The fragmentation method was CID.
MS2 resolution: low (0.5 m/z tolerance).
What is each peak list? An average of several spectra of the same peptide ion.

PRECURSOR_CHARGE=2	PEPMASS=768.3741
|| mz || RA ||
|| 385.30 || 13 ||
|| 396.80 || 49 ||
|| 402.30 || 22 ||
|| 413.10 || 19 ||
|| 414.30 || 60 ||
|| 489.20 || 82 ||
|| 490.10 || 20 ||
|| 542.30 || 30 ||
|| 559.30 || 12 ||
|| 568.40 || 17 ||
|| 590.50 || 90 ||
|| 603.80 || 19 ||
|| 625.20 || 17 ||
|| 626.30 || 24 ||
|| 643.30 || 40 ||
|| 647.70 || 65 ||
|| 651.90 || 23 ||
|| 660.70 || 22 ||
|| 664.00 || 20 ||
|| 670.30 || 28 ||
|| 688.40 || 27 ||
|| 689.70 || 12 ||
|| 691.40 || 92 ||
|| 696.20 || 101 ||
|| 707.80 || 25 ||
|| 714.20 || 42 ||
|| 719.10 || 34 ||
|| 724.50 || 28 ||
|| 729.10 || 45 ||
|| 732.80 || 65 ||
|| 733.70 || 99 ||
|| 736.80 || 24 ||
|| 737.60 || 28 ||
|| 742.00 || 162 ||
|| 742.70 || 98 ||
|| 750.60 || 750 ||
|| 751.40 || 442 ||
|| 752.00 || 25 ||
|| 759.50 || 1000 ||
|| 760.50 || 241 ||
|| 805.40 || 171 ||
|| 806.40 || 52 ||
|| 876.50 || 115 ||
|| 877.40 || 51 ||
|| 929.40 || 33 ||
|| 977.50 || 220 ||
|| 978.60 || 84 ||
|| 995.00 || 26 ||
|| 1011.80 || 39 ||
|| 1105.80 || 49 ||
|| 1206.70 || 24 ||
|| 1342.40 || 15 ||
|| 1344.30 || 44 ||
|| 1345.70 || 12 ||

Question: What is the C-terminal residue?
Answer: R (arginine).

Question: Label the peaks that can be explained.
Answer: [(402.30, "y3+"), (590.50, "y5+"), (691.40, "y6+"), (805.40, "y7+"), (876.50, "y8+"), (977.50, "y9+"), (1206.70, "y11+"), (559.30, "b5+"), (414.30, "b4-NH3+"), (542.30, "b5-NH3+"), (643.30, "b6-NH3+"), (929.40, "b9-NH3+"), (489.20, "y4+ or y9++"), (759.50, "p-H2O++"), (806.40, "y7+ isotope"), (877.40, "y8+ isotope"), (978.60, "y9+ isotope")]

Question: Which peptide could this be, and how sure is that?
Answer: QSNTQTANTTSNLR
Reliability: 0.99

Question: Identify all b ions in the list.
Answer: b5.

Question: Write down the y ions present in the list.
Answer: y3, y5, y6, y7, y8, y9 and y11.